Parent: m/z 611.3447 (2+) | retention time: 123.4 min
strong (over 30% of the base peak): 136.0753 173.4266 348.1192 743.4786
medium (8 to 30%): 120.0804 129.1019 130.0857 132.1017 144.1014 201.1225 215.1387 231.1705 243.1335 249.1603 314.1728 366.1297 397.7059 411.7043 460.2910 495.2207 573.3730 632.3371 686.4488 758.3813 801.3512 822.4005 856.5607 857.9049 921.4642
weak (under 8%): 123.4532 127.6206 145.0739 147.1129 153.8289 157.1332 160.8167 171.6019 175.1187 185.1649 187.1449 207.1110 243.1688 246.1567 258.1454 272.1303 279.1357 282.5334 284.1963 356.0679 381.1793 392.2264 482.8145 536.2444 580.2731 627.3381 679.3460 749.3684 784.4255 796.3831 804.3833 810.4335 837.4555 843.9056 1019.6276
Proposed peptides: {"DSYIGLITLAR": "very strong, 99%"}
Monoisotopic mass: 1220.6765 Da
Mass error: -1.3 ppm
Matched intensity: 37%
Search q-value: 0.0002
From protein: arginine--tRNA ligase (CLOSTASPAR_03633, C0D2Z3)
Residues: 220-230
Measured neutral mass: 1220.675 Da
Order not fixed by the main ion series: D1-S2, T8-L9
Explained peaks: 136.0753 is imm(Y); 175.1187 is y1; 246.1567 is y2; 284.1963 is IGL internal; 348.1192 is b3-18; 366.1297 is b3; 460.2910 is y4; 573.3730 is y5; 686.4488 is y6; 743.4786 is y7; 856.5607 is y8; 1019.6276 is y9

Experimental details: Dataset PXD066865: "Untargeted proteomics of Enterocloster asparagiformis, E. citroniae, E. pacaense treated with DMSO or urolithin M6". Recorded for this sample: material: cell lysate; treatment: vehicle (DMSO); time: 4 h. The proteins underwent trypsin digestion. The data come from Orbitrap Fusion.